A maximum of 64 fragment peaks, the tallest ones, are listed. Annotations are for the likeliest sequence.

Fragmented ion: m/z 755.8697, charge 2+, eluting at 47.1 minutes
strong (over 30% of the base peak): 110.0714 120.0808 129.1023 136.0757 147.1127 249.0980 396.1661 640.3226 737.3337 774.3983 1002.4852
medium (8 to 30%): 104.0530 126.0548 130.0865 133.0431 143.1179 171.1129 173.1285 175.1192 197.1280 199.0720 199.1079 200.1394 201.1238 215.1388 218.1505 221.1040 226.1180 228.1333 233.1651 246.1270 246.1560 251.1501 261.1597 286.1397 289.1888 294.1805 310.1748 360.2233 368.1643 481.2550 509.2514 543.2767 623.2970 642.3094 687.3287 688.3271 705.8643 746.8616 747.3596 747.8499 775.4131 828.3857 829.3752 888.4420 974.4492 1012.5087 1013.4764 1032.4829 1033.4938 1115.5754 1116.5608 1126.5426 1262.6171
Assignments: b(2) (249.0980), b(3) (396.1661), y(8) (774.3983), y(1)-H2O (129.1023), y(10) (1002.4852), y(1) (147.1127), F immonium (120.0808), H immonium (110.0714), b(6) (737.3337), b(5) (623.2970), y(9) (888.4420), p-NH3 2+ (747.3596), a(2) (221.1040), y(1)-NH3 (130.0865), y(11) (1115.5754), b(4) (509.2514), a(4) (481.2550), y(2)-NH3 (201.1238), int LN (228.1333), y(2) (218.1505), int PST (286.1397), y(2)-H2O (200.1394), y(3) (289.1888), y(4) (360.2233), int FL-CO (233.1651), p-H2O 2+ (746.8616), int FL (261.1597)
First choice: (pyro)-QHFLNNPSTEAAAK
Estimated confidence: 0.99
Not ruled out: none
Formula: C66H99N19O22
Calculated mass: 1509.7212 Da
Mass error: +2.4 ppm
Share of listed intensity explained: 59%
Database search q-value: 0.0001
Source protein: phenylalanine--tRNA ligase (GL50803_0012162, A8BZP3)
Observed mass: 1509.725 Da
Stretches of unproven order: Q1-H2, P7-E10

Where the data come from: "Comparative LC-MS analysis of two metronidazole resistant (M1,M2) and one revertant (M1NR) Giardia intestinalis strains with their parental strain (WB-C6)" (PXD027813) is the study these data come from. The origin of the sample is Giardia lamblia ATCC 50803. Conditions of this sample: material: trophozoite cells; medium: TYI-S-33; strain: WB-C6; genotype: parental, metronidazole sensitive. Peptides were generated by digestion with trypsin. Instrument and fragmentation method: Q Exactive Plus, HCD.